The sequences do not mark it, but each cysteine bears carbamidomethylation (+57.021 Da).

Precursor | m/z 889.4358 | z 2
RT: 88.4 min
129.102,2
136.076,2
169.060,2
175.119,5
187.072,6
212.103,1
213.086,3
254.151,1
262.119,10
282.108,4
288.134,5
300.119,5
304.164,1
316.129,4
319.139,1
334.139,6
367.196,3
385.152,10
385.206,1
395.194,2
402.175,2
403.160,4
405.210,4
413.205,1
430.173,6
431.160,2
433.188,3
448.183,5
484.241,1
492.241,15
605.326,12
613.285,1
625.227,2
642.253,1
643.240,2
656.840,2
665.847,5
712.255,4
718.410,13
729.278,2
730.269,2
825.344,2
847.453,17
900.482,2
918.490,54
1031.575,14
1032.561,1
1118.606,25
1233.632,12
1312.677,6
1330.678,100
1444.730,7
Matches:
1. EGFNPDSIAELLSTER, probability 0.99
Mods: none | Monoisotopic mass: 1776.8530 Da | Backbone bonds with an ion: 14 of 15 | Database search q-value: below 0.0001 | Protein: Heterokaryon incompatibility domain-containing protein (SMACR_08659, A0A8S8ZJJ4) | Residues: 646-661 | Species: Sordaria macrospora | Precursor neutral mass: 1776.857 Da
Fragment annotation: 1330.678 y12, 918.490 y8, 1118.606 y10, 847.453 y7, 492.241 y4, 1031.575 y9, 718.410 y6, 1233.632 y11, 605.326 y5, 262.119 internal-FN, 1444.730 y13, 187.072 b2, 430.173 b4-H2O, 1312.677 y12-H2O, 334.139 b3, 300.119 internal-PDS, 448.183 b4, 175.119 y1, 665.847 y12(2+), 316.129 b3-H2O, 405.210 y3, 282.108 internal-PDS-H2O, 213.086 internal-PD, 169.060 b2-H2O, 900.482 y8-H2O, 431.160 b4-NH3, 730.269 b7-NH3, 729.278 b7-H2O, 643.240 b6-NH3, 656.840 y12-H2O(2+), 642.253 b6-H2O, 613.285 internal-PDSIAE, 212.103 internal-NP, 319.139 internal-GFN, 484.241 internal-PDSIA, 304.164 y2, 413.205 internal-PDSI

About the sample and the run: The sample is from Sordaria macrospora. Recorded for this sample: strain: R19027 (wild type); genotype: wild type; genome: PRJNA391581; material: mycelium; time: 7 days; medium: BMM liquid medium; method: trypsin digestion, pH 8. Cleaved with trypsin.